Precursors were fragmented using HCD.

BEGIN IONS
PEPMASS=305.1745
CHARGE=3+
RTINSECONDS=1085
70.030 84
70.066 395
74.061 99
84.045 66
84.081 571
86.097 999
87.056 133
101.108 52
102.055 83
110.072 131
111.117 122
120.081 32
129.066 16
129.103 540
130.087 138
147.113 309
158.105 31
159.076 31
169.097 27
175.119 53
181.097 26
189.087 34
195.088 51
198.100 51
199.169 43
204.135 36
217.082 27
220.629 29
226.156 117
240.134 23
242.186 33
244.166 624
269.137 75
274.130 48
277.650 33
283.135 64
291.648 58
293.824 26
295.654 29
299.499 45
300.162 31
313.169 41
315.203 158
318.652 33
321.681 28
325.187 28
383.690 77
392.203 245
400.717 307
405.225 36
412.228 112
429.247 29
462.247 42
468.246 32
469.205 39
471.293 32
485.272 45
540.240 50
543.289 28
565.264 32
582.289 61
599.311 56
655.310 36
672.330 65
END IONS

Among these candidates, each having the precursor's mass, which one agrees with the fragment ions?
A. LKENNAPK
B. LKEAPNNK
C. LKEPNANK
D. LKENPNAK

Answer: A

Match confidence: very high
Marked peaks: 147.113 y1 +K; 74.061 y1++; 244.166 y2 +P; 315.203 y3 +A; 158.105 y3++; 429.247 y4 +N; 543.289 y5 +N; 672.330 y6 +E; 400.717 y7++ +K; 242.186 b2 +LK; 485.272 b4 +EN; 599.311 b5 +N; 300.162 b5++; 129.103 y1-H2O; 130.087 y1-NH3; 226.156 y2-H2O; 655.310 y6-NH3; 392.203 y7-NH3++; 468.246 b4-NH3; 582.289 b5-NH3; 291.648 b5-NH3++; 299.499 prec-NH3+++; 169.097 int. AP; 70.066 imm. P; 84.045 imm. E-H2O; 84.081 imm. K-NH3; 86.097 imm. L/I; 87.056 imm. N; 101.108 imm. K; 102.055 imm. E